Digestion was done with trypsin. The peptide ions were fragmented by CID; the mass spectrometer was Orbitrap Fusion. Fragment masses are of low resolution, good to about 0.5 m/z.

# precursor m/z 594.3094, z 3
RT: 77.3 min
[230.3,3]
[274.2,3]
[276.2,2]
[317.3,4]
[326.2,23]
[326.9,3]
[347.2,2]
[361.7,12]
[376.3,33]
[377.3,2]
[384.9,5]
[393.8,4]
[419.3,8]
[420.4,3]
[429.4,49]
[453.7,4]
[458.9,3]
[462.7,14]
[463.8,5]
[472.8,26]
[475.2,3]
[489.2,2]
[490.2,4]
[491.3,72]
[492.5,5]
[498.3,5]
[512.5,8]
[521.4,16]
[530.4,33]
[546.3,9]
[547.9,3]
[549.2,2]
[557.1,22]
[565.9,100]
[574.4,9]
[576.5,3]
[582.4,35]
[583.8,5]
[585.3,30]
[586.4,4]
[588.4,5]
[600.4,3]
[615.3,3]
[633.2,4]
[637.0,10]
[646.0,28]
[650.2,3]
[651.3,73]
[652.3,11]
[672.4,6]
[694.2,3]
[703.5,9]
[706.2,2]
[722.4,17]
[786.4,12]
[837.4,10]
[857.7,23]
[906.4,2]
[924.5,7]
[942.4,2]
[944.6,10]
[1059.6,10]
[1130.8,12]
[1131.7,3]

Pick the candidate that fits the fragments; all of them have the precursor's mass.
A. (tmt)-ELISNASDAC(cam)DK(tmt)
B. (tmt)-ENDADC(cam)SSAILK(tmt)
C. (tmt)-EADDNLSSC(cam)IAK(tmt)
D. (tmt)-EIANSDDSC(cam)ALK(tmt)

Best fit: A

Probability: 99%
Fragment annotation: 326.2 (y3++), 361.7 (y4++), 376.3 (y1+), 377.3 (y1+ isotope), 419.3 (y5++), 429.4 (b6++), 462.7 (y6++), 472.8 (b7++), 491.3 (y2+), 492.5 (y2+ isotope), 498.3 (y7++), 521.4 (b8-H2O++), 530.4 (b8++), 546.3 (y8-H2O++), 557.1 (b9-H2O++), 565.9 (b9++), 585.3 (b3+), 586.4 (b3+ isotope), 637.0 (b10-H2O++), 646.0 (b10++), 651.3 (y3+), 652.3 (y3+ isotope), 672.4 (b4+), 703.5 (b11++), 722.4 (y4+), 786.4 (b5+), 837.4 (y5+), 857.7 (b6+), 924.5 (y6+), 944.6 (b7+), 1059.6 (b8+), 1130.8 (b9+), 1131.7 (b9+ isotope)